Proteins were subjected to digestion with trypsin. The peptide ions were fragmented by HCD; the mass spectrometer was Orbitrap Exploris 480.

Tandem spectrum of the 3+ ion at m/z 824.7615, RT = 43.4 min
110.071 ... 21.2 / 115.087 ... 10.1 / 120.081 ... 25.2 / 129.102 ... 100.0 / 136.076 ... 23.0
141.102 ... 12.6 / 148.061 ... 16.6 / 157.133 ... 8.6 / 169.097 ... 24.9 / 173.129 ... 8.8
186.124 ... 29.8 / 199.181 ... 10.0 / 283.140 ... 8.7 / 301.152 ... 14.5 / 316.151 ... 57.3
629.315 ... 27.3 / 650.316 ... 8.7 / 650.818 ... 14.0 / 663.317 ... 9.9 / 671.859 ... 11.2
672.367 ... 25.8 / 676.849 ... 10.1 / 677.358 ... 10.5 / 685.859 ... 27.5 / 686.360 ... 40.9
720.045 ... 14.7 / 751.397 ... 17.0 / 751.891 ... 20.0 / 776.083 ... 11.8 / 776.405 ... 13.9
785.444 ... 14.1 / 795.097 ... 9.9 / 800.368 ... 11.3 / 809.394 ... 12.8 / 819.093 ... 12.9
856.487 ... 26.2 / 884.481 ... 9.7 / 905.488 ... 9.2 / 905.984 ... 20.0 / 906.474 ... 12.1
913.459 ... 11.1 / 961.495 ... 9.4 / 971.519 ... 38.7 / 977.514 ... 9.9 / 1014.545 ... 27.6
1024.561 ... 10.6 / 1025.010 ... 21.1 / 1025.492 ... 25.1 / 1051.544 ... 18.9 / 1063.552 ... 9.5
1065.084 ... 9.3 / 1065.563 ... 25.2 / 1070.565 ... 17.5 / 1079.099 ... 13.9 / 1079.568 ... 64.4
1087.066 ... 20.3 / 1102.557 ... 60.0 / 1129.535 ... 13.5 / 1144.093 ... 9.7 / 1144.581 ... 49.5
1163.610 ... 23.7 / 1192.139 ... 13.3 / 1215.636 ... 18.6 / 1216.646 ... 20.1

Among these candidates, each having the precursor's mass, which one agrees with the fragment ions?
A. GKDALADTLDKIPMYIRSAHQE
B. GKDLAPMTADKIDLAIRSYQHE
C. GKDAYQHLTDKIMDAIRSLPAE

Candidate C. The counts of b and y ions that match are 4 for A, 5 for B and 17 for C.

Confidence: 0.99
Fragment assignments:
| m/z | ion |
|---|---|
| 110.071 | imm(H) |
| 136.076 | imm(Y) |
| 148.061 | y1 |
| 169.097 | b2-NH3 |
| 186.124 | b2 |
| 283.140 | b3-H2O |
| 301.152 | b3 |
| 316.151 | y3 |
| 629.315 | b11(2+) |
| 663.317 | b6 |
| 672.367 | y6 |
| 676.849 | b12-H2O(2+) |
| 685.859 | b12(2+) |
| 686.360 | b12(2+) 13C |
| 785.444 | y7 |
| 800.368 | b7 |
| 819.093 | precursor-NH3(3+) |
| 856.487 | y8 |
| 905.488 | y16(2+) |
| 913.459 | b8 |
| 971.519 | y9 |
| 1102.557 | y10 |
| 1129.535 | b10 |
| 1215.636 | y11 |
| 1216.646 | y11 13C |